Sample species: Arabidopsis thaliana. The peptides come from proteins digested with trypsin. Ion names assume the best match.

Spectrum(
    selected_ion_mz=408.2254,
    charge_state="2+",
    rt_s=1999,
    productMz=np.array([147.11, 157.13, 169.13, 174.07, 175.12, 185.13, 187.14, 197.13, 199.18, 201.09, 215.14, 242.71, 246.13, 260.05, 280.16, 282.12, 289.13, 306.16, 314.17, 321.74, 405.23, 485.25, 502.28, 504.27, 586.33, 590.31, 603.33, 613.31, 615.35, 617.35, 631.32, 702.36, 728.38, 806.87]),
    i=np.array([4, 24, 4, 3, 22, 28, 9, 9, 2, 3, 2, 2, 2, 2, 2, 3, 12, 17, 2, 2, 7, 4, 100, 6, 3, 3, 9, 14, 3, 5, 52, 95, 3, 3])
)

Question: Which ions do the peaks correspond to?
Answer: 175.12 is y1 +R; 306.16 is y2 +M; 405.23 is y3 +V; 502.28 is y4 +P; 631.32 is y5 +E; 702.36 is y6 +A; 185.13 is b2 +IA; 314.17 is b3 +E; 289.13 is y2-NH3; 485.25 is y4-NH3; 613.31 is y5-H2O; 157.13 is a2; 169.13 is internal-PV-CO; 197.13 is internal-PV; 201.09 is internal-AE

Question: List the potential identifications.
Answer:
- IAEPVMR | 0.99